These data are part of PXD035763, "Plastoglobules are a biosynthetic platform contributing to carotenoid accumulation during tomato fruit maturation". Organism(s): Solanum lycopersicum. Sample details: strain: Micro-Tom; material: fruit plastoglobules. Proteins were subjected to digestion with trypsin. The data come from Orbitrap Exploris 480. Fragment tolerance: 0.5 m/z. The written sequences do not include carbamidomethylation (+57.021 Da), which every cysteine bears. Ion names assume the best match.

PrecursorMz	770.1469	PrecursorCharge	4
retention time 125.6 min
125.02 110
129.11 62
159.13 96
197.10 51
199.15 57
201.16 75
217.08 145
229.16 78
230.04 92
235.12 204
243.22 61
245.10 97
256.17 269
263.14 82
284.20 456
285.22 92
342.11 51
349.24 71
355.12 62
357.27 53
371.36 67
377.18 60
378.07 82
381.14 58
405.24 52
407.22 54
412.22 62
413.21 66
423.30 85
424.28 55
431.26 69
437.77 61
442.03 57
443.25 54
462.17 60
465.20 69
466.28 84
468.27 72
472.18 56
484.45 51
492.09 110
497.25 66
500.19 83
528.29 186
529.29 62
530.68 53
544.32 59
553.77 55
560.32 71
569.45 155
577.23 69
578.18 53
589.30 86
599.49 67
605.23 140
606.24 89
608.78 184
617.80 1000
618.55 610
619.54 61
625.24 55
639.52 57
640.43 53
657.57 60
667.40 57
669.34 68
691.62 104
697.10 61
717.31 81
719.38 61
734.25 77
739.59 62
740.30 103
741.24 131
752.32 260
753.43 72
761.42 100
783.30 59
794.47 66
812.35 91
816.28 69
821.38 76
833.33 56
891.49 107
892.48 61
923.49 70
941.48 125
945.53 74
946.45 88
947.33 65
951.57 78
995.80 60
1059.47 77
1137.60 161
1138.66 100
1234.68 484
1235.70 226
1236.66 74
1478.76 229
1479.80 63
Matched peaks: 284.20 y2, 355.12 y3, 468.27 y4, 812.35 y8, 941.48 y9, 1137.60 y11, 1234.68 y12, 617.80 y12++, 691.62 y13++, 1478.76 y14, 740.30 y14++, 945.53 y18++, 263.14 b2, 378.07 b3, 492.09 b4, 605.23 b5, 833.33 b7, 946.45 b8, 129.11 y1-H2O, 794.47 y8-H2O, 923.49 y9-H2O, 245.10 b2-H2O, 816.28 b7-NH3, 235.12 a2, 577.23 a5, 569.45 y5 or y11++, 159.13 imm(W), 947.33 b8 isotope, 1138.66 y11 isotope, 1235.70 y12 isotope, 1479.80 y14 isotope
Sequence: DFDNIVELELGAPWPFPPVEATATLAHK
Match probability: 99%
Molecular formula: C144H213N33O42
Error: +1.3 ppm
Share of listed intensity explained: 45%
Bonds covered: 16 of 27
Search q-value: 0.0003
Species: Solanum lycopersicum
Observed mass: 3076.558 Da
Stretches of unproven order: D1-F2, V6-E7, E9-L10, G11-W14, P18-V19, A21-T24, H27-K28